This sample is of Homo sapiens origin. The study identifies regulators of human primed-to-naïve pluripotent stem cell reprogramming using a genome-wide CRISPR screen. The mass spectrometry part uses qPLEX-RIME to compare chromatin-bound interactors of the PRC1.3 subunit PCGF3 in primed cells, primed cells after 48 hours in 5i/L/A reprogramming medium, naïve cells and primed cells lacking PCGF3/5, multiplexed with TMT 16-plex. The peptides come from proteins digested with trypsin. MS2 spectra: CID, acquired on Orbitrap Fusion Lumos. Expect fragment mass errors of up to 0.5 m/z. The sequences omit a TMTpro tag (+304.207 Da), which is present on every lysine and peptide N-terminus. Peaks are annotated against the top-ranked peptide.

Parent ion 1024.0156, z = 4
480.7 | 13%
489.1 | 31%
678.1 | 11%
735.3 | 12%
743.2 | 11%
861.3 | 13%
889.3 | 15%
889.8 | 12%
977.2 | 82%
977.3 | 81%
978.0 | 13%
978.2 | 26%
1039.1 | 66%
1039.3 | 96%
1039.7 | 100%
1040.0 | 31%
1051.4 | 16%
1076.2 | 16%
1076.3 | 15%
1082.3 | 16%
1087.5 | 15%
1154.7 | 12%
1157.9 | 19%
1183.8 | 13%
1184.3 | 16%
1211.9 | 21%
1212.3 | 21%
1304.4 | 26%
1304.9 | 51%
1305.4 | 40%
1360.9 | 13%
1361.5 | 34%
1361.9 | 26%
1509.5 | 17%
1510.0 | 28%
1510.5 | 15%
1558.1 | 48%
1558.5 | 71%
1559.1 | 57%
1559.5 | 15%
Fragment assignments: none made
Peptide: none found